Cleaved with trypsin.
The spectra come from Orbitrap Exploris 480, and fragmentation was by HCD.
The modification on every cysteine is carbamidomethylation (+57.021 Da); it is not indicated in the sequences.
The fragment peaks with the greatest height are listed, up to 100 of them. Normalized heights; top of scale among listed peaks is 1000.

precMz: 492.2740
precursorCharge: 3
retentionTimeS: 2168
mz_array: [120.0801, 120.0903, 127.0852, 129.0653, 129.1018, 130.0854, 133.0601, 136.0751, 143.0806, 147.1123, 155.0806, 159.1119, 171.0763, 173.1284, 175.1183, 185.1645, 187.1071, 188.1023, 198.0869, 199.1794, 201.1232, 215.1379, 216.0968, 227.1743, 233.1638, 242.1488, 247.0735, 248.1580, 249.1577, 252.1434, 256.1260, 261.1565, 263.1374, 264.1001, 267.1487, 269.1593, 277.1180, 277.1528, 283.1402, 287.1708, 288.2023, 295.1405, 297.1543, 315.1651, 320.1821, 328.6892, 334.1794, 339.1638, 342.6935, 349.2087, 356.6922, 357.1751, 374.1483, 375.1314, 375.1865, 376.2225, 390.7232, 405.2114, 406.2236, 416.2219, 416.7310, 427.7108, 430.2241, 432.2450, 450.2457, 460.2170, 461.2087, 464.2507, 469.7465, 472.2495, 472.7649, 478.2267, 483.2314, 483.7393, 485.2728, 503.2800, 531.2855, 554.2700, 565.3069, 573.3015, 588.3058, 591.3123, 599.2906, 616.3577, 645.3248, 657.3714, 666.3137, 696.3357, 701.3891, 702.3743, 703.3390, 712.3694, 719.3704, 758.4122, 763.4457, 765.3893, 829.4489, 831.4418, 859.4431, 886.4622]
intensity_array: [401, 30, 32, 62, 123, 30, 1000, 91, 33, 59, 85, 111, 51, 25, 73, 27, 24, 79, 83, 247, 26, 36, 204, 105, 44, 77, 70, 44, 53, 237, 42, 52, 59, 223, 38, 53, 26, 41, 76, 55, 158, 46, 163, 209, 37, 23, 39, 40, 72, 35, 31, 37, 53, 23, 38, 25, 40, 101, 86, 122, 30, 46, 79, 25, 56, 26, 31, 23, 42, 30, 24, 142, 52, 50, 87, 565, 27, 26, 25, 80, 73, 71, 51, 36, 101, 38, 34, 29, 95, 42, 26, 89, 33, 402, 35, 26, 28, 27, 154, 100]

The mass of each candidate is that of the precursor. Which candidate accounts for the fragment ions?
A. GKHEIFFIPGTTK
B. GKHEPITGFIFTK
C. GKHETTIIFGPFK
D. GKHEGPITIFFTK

GKHEIFFIPGTTK, listed as A. Matches among the b and y ions: 13 for A, 2 for B, 2 for C and 3 for D.

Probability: 0.98
Fragment annotation: 147.1123 (y1) | 248.1580 (y2) | 349.2087 (y3) | 406.2236 (y4) | 503.2800 (y5) | 252.1434 (y5^2) | 616.3577 (y6) | 763.4457 (y7) | 565.3069 (b5) | 712.3694 (b6) | 356.6922 (b6^2) | 859.4431 (b7) | 430.2241 (b7^2) | 129.1018 (y1-H2O) | 130.0854 (y1-NH3) | 485.2728 (y5-H2O) | 831.4418 (a7) | 256.1260 (PGT internal) | 357.1751 (PGTT internal) | 120.0801 (F immonium)